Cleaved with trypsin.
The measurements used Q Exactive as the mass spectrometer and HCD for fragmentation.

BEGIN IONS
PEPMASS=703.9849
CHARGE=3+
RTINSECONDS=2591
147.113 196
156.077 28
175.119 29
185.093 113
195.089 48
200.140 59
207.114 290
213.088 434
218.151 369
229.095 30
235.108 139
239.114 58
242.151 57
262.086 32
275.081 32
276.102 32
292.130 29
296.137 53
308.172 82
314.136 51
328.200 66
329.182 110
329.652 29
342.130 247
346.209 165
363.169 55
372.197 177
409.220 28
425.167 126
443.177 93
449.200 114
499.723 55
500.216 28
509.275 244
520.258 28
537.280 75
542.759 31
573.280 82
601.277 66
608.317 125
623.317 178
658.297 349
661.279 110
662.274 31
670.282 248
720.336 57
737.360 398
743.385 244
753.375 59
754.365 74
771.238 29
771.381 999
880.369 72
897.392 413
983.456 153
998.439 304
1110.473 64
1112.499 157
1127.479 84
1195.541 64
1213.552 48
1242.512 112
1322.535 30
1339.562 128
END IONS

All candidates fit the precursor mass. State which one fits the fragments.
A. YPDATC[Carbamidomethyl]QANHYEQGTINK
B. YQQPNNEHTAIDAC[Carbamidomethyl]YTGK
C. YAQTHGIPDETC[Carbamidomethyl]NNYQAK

YAQTHGIPDETC[Carbamidomethyl]NNYQAK, option C. Matching b and y ions: 2 for A, 2 for B and 23 for C.

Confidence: 0.99
Ions assigned: 147.113 (y(1)), 185.093 (PD-CO internal), 195.089 (HG internal), 200.140 (y(2)-H2O), 207.114 (a(2)), 213.088 (PD internal), 218.151 (y(2)), 229.095 (NN internal), 235.108 (b(2)), 239.114 (TH internal), 262.086 (TC[Carbamidomethyl] internal), 275.081 (C[Carbamidomethyl]N internal), 292.130 (YQ internal), 296.137 (THG internal), 308.172 (HGI internal), 328.200 (y(3)-H2O), 329.182 (y(3)-NH3), 329.652 (b(6)²⁺), 342.130 (PDE internal), 346.209 (y(3)), 363.169 (b(3)), 409.220 (THGI internal), 443.177 (PDET internal), 449.200 (y(7)²⁺), 499.723 (y(8)²⁺), 509.275 (y(4)), 573.280 (a(5)), 601.277 (b(5)), 623.317 (y(5)), 658.297 (b(6)), 661.279 (y(11)-H2O²⁺), 670.282 (y(11)²⁺), 720.336 (y(6)-NH3), 737.360 (y(6)), 743.385 (a(7)), 753.375 (b(7)-H2O), 771.381 (b(7)), 880.369 (y(7)-NH3), 897.392 (y(7)), 983.456 (b(9)), 998.439 (y(8)), 1112.499 (b(10)), 1127.479 (y(9)), 1195.541 (b(11)-H2O), 1213.552 (b(11)), 1242.512 (y(10)), 1322.535 (y(11)-NH3), 1339.562 (y(11))